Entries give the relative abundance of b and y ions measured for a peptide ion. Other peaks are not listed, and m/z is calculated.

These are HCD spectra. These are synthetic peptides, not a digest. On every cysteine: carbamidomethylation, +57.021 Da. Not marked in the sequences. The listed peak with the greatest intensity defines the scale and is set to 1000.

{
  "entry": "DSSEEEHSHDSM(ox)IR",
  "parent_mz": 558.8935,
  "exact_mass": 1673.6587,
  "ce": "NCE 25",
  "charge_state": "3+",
  "ions": [[175.119, 15, "y1"], [203.066, 261, "b2"], [431.198, 34, "y7 2+"], [499.727, 69, "y8 2+"], [522.270, 38, "y4"], [564.249, 137, "y9 2+"], [577.205, 38, "b10 2+"], [628.770, 303, "y10 2+"], [637.297, 58, "y5"], [693.291, 344, "y11 2+"], [736.807, 1000, "y12 2+"], [780.323, 37, "y13 2+"]]
}

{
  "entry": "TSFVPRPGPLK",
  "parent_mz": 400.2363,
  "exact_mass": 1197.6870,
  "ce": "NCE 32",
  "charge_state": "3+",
  "ions": [[147.113, 211, "y1"], [189.087, 168, "b2"], [256.166, 7, "y5 2+"], [260.197, 16, "y2"], [334.216, 10, "y6 2+"], [336.155, 21, "b3"], [357.250, 19, "y3"], [382.742, 710, "y7 2+"], [414.271, 15, "y4"], [432.277, 238, "y8 2+"], [505.811, 89, "y9 2+"], [511.324, 126, "y5"], [549.327, 130, "y10 2+"], [667.425, 29, "y6"], [764.478, 1000, "y7"], [863.546, 90, "y8"]]
}

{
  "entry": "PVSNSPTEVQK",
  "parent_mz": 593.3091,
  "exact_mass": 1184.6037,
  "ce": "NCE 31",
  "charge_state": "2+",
  "ions": [[147.113, 123, "y1"], [197.128, 416, "b2"], [275.171, 78, "y2"], [284.160, 112, "b3"], [374.240, 39, "y3"], [398.203, 49, "b4"], [485.235, 65, "b5"], [701.383, 272, "y6"], [788.415, 142, "y7"], [812.378, 87, "b8"], [902.458, 114, "y8"], [989.490, 1000, "y9"], [1088.558, 120, "y10"]]
}

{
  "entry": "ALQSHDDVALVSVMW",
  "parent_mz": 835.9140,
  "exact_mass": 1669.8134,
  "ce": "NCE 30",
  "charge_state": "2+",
  "ions": [[185.128, 45, "b2"], [205.097, 699, "y1"], [313.187, 16, "b3"], [336.138, 929, "y2"], [433.704, 65, "b8 2+"], [435.206, 13, "y3"], [469.222, 248, "b9 2+"], [522.238, 32, "y4"], [525.764, 459, "b10 2+"], [537.278, 37, "b5"], [575.299, 127, "b11 2+"], [618.815, 130, "b12 2+"], [621.307, 17, "y5"], [652.305, 60, "b6"], [767.332, 114, "b7"], [866.400, 337, "b8"], [937.437, 1000, "b9"], [1050.521, 672, "b10"], [1149.590, 295, "b11"], [1236.622, 98, "b12"], [1335.690, 46, "b13"], [1466.731, 29, "b14"]]
}

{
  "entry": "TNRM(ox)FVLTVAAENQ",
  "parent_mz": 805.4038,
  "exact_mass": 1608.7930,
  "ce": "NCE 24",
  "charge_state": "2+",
  "ions": [[147.076, 288, "y1"], [216.098, 35, "b2"], [261.119, 1000, "y2"], [372.199, 27, "b3"], [390.162, 287, "y3"], [439.731, 8, "b7 2+"], [461.199, 371, "y4"], [490.255, 110, "b8 2+"], [519.234, 41, "b4"], [532.236, 562, "y5"], [539.789, 205, "b9 2+"], [575.308, 489, "b10 2+"], [610.826, 323, "b11 2+"], [631.305, 167, "y6"], [666.303, 107, "b5"], [675.348, 216, "b12 2+"], [732.352, 296, "y7"], [732.369, 296, "b13 2+"], [765.371, 469, "b6"], [845.436, 106, "y8"], [878.455, 530, "b7"], [944.505, 20, "y9"], [979.503, 320, "b8"], [1078.571, 964, "b9"], [1149.609, 631, "b10"], [1220.646, 467, "b11"], [1349.688, 564, "b12"], [1394.710, 14, "y12"], [1463.731, 123, "b13"]]
}

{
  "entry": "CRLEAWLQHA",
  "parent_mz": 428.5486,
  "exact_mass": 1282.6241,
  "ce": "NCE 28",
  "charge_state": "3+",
  "ions": [[215.615, 29, "b3 2+"], [227.114, 996, "y2"], [234.632, 58, "y4 2+"], [280.136, 146, "b4 2+"], [315.655, 36, "b5 2+"], [317.139, 241, "b2"], [327.672, 41, "y5 2+"], [355.172, 186, "y3"], [408.695, 35, "b6 2+"], [430.223, 217, "b3"], [468.257, 675, "y4"], [559.266, 955, "b4"], [630.303, 1000, "b5"], [654.336, 197, "y5"], [725.373, 70, "y6"], [816.382, 199, "b6"], [929.466, 9, "b7"]]
}

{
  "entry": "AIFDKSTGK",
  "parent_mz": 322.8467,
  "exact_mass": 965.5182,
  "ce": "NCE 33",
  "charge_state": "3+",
  "ions": [[147.113, 1000, "y1"], [185.128, 129, "b2"], [204.134, 452, "y2"], [260.658, 66, "y5 2+"], [305.182, 519, "y3"], [318.172, 153, "y6 2+"], [391.706, 95, "y7 2+"], [392.214, 927, "y4"], [520.309, 423, "y5"], [635.336, 625, "y6"]]
}

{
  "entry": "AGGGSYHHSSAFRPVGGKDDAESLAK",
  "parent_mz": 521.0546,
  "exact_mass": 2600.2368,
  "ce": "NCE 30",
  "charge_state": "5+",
  "ions": [[129.066, 1000, "b2"], [147.113, 693, "y1"], [186.087, 124, "b3"], [218.150, 461, "y2"], [331.234, 97, "y3"], [418.266, 480, "y4"], [488.751, 47, "y9 2+"], [547.309, 433, "y5"], [583.304, 199, "y17 3+"], [612.315, 524, "y18 3+"], [618.346, 649, "y6"], [643.833, 132, "y13 2+"], [658.001, 882, "y19 3+"], [661.973, 155, "b20 3+"], [685.652, 40, "b21 3+"], [703.687, 572, "y20 3+"], [728.667, 161, "b22 3+"], [733.373, 472, "y7"], [756.361, 94, "b15 2+"], [758.042, 227, "y21 3+"], [795.372, 133, "b24 3+"], [806.060, 343, "y23 3+"], [830.936, 58, "y16 2+"], [848.400, 637, "y8"], [874.452, 149, "y17 2+"], [917.968, 278, "y18 2+"], [986.498, 93, "y19 2+"], [992.456, 38, "b20 2+"]]
}

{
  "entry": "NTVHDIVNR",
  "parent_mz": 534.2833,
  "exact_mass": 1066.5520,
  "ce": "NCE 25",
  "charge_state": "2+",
  "ions": [[175.119, 71, "y1"], [216.098, 268, "b2"], [289.162, 58, "y2"], [315.166, 95, "b3"], [377.204, 553, "y6 2+"], [388.230, 93, "y3"], [426.738, 504, "y7 2+"], [452.225, 161, "b4"], [477.262, 191, "y8 2+"], [501.314, 161, "y4"], [567.252, 85, "b5"], [616.341, 445, "y5"], [680.336, 67, "b6"], [753.400, 1000, "y6"], [779.405, 44, "b7"], [852.469, 258, "y7"], [893.448, 31, "b8"], [953.516, 8, "y8"]]
}

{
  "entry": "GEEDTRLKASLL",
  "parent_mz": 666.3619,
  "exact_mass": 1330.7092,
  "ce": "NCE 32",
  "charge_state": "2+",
  "ions": [[132.102, 279, "y1"], [187.071, 1000, "b2"], [245.186, 452, "y2"], [316.114, 336, "b3"], [332.218, 86, "y3"], [403.255, 59, "y4"], [431.141, 76, "b4"], [451.295, 417, "y8 2+"], [465.238, 78, "b8 2+"], [500.757, 423, "b9 2+"], [508.809, 105, "y9 2+"], [531.350, 119, "y5"], [532.189, 34, "b5"], [544.273, 599, "b10 2+"], [573.330, 269, "y10 2+"], [600.815, 484, "b11 2+"], [637.851, 50, "y11 2+"], [688.290, 320, "b6"], [800.535, 69, "y7"], [801.374, 309, "b7"], [901.583, 127, "y8"], [929.469, 724, "b8"], [1000.506, 352, "b9"], [1016.610, 181, "y9"], [1087.538, 249, "b10"], [1145.652, 170, "y10"], [1200.622, 48, "b11"]]
}

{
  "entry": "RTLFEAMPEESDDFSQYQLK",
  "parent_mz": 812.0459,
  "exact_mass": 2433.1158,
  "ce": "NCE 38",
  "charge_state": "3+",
  "ions": [[147.113, 203, "y1"], [260.197, 229, "y2"], [388.255, 129, "y3"], [518.309, 112, "b4"], [551.319, 238, "y4"], [647.351, 764, "b5"], [679.377, 112, "y5"], [718.388, 920, "b6"], [766.409, 263, "y6"], [849.429, 1000, "b7"], [913.478, 136, "y7"], [1028.505, 108, "y8"], [1075.524, 104, "b9"], [1143.532, 43, "y9"], [1359.606, 32, "y11"]]
}

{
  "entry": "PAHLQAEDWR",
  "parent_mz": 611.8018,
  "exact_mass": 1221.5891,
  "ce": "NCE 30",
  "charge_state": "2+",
  "ions": [[169.097, 39, "b2"], [175.119, 347, "y1"], [306.156, 410, "b3"], [361.198, 683, "y2"], [419.240, 160, "b4"], [476.225, 86, "y3"], [527.757, 1000, "y8 2+"], [547.299, 41, "b5"], [563.275, 304, "y9 2+"], [605.268, 46, "y4"], [676.305, 379, "y5"], [804.363, 644, "y6"], [862.405, 196, "b8"], [917.448, 738, "y7"], [1054.506, 135, "y8"]]
}

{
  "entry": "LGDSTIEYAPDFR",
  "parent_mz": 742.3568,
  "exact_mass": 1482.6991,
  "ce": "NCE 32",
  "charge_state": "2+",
  "ions": [[171.113, 76, "b2"], [175.119, 73, "y1"], [286.140, 242, "b3"], [322.187, 1000, "y2"], [373.172, 66, "b4"], [437.214, 29, "y3"], [449.209, 3, "y7 2+"], [474.219, 102, "b5"], [534.267, 398, "y4"], [587.304, 25, "b6"], [605.304, 415, "y5"], [716.346, 17, "b7"], [768.367, 677, "y6"], [879.409, 95, "b8"], [897.410, 996, "y7"], [950.447, 3, "b9"], [1010.494, 472, "y8"], [1111.542, 178, "y9"], [1198.574, 87, "y10"], [1313.601, 33, "y11"], [1370.622, 57, "y12"]]
}